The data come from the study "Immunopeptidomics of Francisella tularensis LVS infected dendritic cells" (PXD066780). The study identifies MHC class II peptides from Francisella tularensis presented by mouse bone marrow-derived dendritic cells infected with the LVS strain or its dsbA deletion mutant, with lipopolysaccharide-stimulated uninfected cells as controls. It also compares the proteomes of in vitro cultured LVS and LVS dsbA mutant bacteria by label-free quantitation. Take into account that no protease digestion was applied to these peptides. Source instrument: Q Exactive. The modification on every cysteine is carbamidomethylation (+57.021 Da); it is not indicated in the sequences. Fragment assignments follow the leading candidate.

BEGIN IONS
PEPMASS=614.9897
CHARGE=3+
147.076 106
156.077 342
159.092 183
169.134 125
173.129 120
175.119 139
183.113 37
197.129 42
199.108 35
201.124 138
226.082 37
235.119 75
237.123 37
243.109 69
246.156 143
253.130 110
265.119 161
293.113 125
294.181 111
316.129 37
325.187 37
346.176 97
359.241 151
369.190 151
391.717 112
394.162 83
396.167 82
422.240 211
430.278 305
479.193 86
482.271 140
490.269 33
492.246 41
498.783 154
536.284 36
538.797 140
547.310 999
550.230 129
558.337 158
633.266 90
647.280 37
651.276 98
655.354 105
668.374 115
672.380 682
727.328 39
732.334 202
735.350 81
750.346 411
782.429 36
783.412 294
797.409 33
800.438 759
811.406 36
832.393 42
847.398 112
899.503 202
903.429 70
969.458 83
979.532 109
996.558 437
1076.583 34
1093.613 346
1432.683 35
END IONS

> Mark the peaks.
{"175.119": "y1 +R", "246.156": "y2 +A", "359.241": "y3 +L", "430.278": "y4 +A", "558.337": "y5 +Q", "672.380": "y6 +N", "800.438": "y7 +Q", "899.503": "y8 +V", "996.558": "y9 +P", "498.783": "y9^2+", "1093.613": "y10 +P", "547.310": "y10^2+", "201.124": "b2 +VT", "750.346": "b6", "847.398": "b7 +P", "655.354": "y6-17", "783.412": "y7-17", "979.532": "y9-17", "490.269": "y9-17^2+", "1076.583": "y10-17", "538.797": "y10-17^2+", "183.113": "b2-18", "346.176": "b3-18", "732.334": "b6-18", "173.129": "a2", "169.134": "int PV-28", "197.129": "int PV", "237.123": "int TY-28", "243.109": "int QN", "265.119": "int TY", "293.113": "int YE", "294.181": "int PPV", "316.129": "int EW", "325.187": "int PVQ", "394.162": "int TYE", "422.240": "int PPVQ", "479.193": "int YEW", "536.284": "int PPVQN", "550.230": "int YEWA", "159.092": "Imm-W"}

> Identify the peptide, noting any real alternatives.
  VTYEWAPPVQNQALAR (0.99)

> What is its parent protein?
Testin (Tes, P47226, Mus musculus), residues 114 to 129.

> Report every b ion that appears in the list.
b2, b6 and b7.